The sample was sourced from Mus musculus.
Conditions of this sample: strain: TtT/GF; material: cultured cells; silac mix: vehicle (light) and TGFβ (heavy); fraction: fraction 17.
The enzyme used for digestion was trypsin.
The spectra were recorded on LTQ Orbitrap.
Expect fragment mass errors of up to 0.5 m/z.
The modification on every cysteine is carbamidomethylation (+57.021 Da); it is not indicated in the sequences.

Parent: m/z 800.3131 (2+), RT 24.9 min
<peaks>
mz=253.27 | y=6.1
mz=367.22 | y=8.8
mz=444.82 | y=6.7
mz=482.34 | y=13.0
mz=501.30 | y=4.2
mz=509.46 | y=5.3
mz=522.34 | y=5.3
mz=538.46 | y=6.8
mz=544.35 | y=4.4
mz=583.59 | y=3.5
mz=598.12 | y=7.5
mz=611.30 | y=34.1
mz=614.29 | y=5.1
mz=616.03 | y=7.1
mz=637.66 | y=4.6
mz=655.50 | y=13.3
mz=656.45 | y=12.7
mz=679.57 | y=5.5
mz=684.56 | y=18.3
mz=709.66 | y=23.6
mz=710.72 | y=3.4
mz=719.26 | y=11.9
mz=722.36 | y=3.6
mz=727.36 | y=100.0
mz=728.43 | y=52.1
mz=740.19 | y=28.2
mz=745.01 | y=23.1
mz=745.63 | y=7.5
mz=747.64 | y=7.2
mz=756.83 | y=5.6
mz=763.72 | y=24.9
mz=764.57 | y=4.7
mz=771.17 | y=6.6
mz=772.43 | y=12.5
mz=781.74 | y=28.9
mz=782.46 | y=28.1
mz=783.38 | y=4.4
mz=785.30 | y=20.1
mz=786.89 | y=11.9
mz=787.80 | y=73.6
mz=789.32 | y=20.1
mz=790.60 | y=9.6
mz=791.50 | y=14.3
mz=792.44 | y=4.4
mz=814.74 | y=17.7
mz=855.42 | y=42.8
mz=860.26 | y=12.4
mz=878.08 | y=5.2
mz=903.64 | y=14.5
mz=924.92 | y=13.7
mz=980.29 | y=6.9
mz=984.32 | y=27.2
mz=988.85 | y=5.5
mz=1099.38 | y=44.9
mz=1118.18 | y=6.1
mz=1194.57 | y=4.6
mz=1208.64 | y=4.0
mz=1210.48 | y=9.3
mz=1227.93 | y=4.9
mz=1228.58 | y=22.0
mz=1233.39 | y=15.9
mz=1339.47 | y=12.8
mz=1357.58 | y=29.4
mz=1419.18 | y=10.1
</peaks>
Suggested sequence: LEEEDEDEEDGER[+6.0201], near certain
Molecular formula: C55[13C]6H92N16O34
Calculated mass: 1598.6163 Da
Share of listed intensity explained: 48%
Cleavages seen: 9 of 12
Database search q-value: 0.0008
Observed mass: 1598.612 Da
Residues whose order the peaks leave open: L1-E2, G11-R13
Matched peaks:
367.22: y3
482.34: y4
501.30: b4
598.12: b5-H2O
611.30: y5
722.36: y6-H2O
727.36: b6-H2O
728.43: b6-H2O iso1
740.19: y6
791.50: prec-H2O^2+
855.42: y7
860.26: b7
984.32: y8
1099.38: y9
1210.48: y10-H2O
1228.58: y10
1233.39: b10
1339.47: y11-H2O
1357.58: y11